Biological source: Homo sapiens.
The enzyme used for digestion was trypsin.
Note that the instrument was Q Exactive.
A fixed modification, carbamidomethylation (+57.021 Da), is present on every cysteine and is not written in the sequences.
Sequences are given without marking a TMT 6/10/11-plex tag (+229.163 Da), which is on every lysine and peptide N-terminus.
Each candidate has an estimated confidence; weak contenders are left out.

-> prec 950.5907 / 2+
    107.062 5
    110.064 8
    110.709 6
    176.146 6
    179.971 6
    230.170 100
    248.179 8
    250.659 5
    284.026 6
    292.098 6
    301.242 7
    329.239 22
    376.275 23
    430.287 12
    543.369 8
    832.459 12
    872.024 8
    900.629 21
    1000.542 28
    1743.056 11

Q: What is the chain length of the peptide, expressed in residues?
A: The peptide is 11 residues long.

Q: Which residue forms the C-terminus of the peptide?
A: Lysine (K).

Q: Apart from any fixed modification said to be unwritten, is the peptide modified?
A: None.

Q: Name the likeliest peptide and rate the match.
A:
1. VTIKPAPETEK (0.99)

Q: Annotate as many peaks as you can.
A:
intact tag	230.170
a1	301.242
b1	329.239
y1	376.275
b2	430.287
b3	543.369
y5	832.459
b4	900.629
y7	1000.542

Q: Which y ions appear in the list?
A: y1, y5 and y7.

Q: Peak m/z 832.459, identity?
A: m/z 832.459: y5, the last 5 residues (PETEK), charge 1+.